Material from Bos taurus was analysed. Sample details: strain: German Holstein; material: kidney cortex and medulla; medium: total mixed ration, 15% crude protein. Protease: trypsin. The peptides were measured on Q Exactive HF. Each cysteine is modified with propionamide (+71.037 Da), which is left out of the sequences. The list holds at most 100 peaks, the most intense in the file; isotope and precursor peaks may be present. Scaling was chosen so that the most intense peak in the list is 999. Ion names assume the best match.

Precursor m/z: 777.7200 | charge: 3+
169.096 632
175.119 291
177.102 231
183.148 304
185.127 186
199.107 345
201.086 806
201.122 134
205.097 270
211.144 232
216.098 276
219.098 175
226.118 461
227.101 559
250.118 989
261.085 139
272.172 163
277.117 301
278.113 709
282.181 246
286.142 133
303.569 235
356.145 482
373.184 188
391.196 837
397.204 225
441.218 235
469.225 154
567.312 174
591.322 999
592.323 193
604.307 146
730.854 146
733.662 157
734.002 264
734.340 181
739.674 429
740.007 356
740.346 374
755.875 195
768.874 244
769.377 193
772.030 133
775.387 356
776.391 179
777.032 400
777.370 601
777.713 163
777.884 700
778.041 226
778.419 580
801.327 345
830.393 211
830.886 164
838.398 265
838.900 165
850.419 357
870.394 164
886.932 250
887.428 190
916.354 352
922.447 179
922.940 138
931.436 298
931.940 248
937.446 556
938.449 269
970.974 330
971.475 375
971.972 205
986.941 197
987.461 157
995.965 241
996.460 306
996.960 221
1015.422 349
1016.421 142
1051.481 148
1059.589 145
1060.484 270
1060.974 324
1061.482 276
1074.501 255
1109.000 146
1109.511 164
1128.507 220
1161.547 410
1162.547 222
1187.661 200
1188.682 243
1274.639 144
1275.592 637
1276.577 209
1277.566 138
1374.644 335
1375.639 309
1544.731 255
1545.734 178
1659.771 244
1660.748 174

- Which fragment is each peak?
  * 175.12 = y_1+
* 441.22 = y_3+
* 801.33 = y_6+
* 916.35 = y_7+
* 1015.42 = y_8+
* 1128.51 = y_9+
* 1374.64 = y_11+
* 1544.73 = y_13+
* 1659.77 = y_14+
* 830.39 = y_14++
* 886.93 = y_15++
* 922.45 = y_16++
* 970.97 = y_17++
* 278.11 = b_2+
* 391.20 = b_3+
* 261.09 = b_2-NH3+
* 373.18 = b_3-H2O+
* 250.12 = a_2+
* 777.71 = prec+++
* 282.18 = LPA internal
* 397.20 = PAIN(+0.98) internal
* 567.31 = PAIN(+0.98)GI internal
* 778.04 = prec+++ M+1
* 887.43 = y_15++ M+1
* 971.48 = y_17++ M+1
* 971.97 = y_17++ M+2
* 1016.42 = y_8+ M+1
* 1375.64 = y_11+ M+1
* 1545.73 = y_13+ M+1

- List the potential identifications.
  NYLPAIN(+0.98)GIVFLVDCADHER (fairly confident, 85%)